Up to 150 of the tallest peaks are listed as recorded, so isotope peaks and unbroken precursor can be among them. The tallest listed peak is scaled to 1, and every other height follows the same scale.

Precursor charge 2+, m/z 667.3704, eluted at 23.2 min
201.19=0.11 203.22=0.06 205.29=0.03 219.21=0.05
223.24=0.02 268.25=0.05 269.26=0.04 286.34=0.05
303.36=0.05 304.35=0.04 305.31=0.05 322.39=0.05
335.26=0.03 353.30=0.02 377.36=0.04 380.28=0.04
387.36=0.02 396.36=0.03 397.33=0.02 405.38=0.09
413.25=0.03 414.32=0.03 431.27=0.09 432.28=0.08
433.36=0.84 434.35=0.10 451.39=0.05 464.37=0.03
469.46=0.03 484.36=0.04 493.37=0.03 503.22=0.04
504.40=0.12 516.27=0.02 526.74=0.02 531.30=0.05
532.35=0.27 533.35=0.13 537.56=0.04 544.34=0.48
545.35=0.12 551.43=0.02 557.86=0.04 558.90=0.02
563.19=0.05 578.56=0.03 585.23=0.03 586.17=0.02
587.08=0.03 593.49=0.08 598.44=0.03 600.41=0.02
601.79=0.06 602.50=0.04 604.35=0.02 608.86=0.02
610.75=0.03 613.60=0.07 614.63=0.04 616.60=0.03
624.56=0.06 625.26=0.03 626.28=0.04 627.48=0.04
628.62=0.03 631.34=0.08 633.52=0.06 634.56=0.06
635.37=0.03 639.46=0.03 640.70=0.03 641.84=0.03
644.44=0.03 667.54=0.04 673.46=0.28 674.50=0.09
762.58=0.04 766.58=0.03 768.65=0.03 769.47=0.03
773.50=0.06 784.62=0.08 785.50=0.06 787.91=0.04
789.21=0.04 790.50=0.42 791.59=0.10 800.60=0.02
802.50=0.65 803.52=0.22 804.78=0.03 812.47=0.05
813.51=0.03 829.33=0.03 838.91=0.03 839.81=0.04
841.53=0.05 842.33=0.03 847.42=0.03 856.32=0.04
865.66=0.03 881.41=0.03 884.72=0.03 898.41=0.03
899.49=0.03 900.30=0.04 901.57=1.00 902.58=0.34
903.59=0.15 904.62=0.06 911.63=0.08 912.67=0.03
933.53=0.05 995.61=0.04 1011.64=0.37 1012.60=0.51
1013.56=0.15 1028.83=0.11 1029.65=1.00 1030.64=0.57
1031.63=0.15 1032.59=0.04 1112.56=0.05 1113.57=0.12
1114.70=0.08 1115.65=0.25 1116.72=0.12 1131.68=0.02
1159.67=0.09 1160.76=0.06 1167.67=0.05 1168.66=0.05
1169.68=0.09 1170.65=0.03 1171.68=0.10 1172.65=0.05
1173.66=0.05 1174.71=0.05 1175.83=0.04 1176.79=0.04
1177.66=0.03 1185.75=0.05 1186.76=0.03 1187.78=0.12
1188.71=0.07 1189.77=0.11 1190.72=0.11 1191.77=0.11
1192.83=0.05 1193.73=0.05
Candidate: [+304.2054]-QVEELQQR
Probability: 99%
Not ruled out: none
Elemental formula: C49[13C]7H96N17[15N]O19
Mass error: -3.1 ppm
Matched intensity: 41%
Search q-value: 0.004
Order taken from the database: none
Ion assignments: {"405.38": "a1", "413.25": "y3-H2O", "431.27": "y3", "433.36": "b1", "434.35": "b1 13C", "504.40": "a2", "532.35": "b2", "533.35": "b2 13C", "544.34": "y4", "545.35": "y4 13C", "633.52": "a3", "644.44": "b3-NH3", "673.46": "y5", "674.50": "y5 13C", "773.50": "b4-NH3", "790.50": "b4", "791.59": "b4 13C", "802.50": "y6", "803.52": "y6 13C", "901.57": "y7", "902.58": "y7 13C", "903.59": "b5", "904.62": "b5 13C", "1159.67": "b7", "1160.76": "b7 13C"}

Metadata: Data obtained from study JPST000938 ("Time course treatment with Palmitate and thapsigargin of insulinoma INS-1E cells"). The sample was obtained from Rattus rattus. Recorded for this sample: material: INS-1E insulinoma cells; strain: INS-1E. The proteins were cleaved with trypsin. Instrument: LTQ Orbitrap Velos (fragmentation by CID). Low-resolution MS/MS; allow 0.5 m/z on fragment masses.